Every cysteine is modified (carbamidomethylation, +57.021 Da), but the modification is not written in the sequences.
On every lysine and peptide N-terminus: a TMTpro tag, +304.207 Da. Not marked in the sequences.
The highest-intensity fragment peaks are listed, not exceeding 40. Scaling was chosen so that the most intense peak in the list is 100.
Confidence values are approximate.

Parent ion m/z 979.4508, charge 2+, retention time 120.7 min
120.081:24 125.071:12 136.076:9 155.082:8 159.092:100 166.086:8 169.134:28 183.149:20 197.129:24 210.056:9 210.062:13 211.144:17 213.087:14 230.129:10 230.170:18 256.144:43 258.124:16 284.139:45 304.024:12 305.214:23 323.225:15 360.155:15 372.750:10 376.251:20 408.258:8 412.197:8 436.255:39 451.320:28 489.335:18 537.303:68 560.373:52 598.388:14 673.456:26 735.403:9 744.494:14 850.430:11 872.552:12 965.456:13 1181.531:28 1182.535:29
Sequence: MTPTDDTDPWWAAF
Confidence in the match: 0.99
Also possible: none close
PTMs: only the fixed ones
Matched intensity: 40%
Cleavages seen: 7 of 13
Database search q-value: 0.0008
Neutral mass: 1956.887 Da
Termini: one end was not made by the enzyme
Order not shown by the fragments: P3-T4, T7-D8, P9-A13
Interpreted peaks: [(159.092, "immonium W"), (537.303, "b(2)"), (436.255, "b(1)"), (1182.535, "b(8) M+1"), (1181.531, "b(8)"), (120.081, "immonium F"), (305.214, "cleaved tag"), (965.456, "b(6)"), (850.430, "b(5)"), (735.403, "b(4)"), (166.086, "y(1)"), (408.258, "a(1)")]

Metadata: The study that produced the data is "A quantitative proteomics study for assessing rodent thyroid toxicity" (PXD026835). Species sampled: Rattus norvegicus. Sample details: strain: Wistar (RjHan:WI), male; material: liver; fraction: 1. Proteolysis was carried out with trypsin. Acquisition: HCD on Q Exactive HF.